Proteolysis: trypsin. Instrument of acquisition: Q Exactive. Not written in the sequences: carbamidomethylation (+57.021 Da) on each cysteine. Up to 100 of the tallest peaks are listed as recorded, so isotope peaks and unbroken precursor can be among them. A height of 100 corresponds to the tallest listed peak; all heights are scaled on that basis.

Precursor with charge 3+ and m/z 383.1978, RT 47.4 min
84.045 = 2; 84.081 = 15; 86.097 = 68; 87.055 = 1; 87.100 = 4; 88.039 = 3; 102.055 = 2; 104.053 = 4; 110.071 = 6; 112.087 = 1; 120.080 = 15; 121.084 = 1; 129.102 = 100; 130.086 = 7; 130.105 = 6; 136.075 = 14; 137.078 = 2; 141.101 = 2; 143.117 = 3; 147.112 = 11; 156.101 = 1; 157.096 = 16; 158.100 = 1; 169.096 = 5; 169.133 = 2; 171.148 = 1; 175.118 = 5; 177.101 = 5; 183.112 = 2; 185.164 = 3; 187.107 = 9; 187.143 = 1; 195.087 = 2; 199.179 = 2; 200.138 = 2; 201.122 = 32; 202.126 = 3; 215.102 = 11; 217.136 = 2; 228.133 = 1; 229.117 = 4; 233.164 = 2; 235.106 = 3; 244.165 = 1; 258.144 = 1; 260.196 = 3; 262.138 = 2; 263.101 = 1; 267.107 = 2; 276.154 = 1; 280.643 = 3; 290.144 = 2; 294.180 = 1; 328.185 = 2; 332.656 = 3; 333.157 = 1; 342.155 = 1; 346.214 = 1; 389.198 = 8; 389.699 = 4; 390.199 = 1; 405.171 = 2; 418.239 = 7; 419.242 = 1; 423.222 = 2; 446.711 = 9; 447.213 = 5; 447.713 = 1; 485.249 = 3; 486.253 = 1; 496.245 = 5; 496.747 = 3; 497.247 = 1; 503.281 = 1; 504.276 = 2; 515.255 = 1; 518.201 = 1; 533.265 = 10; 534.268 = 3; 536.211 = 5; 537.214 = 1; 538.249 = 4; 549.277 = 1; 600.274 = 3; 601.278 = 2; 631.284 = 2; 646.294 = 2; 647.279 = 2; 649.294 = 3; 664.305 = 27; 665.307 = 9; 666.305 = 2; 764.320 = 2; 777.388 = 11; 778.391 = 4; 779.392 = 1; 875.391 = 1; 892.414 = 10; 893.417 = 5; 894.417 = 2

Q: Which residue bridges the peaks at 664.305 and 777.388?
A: The spacing comes out at 113.083. That corresponds to leucine or isoleucine (L/I), residue mass 113.084.

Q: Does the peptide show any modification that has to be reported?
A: No.

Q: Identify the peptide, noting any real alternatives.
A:
- GVVDIMDRDK [high]

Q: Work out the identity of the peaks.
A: 129.102 a2, 86.097 Imm-L/I, 201.122 int DI-CO, 664.305 y5, 157.096 b2, 84.081 Imm-K-NH3, 147.112 y1, 215.102 int VD, 777.388 y6, 892.414 y7, 533.265 y4, 665.307 y5 iso1, 187.107 int VD-CO, 446.711 y7++, 389.198 y6++, 130.086 y1-NH3, 418.239 y3, 130.105 a2 iso1, 893.417 y7 iso1, 496.245 y8++, 447.213 y7++ iso1, 229.117 int DI, 778.391 y6 iso1, 87.100 Imm-L/I iso1, 104.053 Imm-M, 389.699 y6++ iso1, 88.039 Imm-D, 332.656 y5++, 496.747 y8++ iso1, 534.268 y4 iso1, 202.126 int DI-CO iso1, 666.305 y5 iso2, 328.185 int VDI, 646.294 y5-H2O, 647.279 y5-NH3, 894.417 y7 iso2, 262.138 y2, 447.713 y7++ iso2, 419.242 y3 iso1, 158.100 b2 iso1, 497.247 y8++ iso2, 518.201 int MDRD, 390.199 y6++ iso2, 333.157 y5++ iso1, 779.392 y6 iso2, 515.255 y4-H2O, 875.391 y7-NH3, 112.087 Imm-R-NH3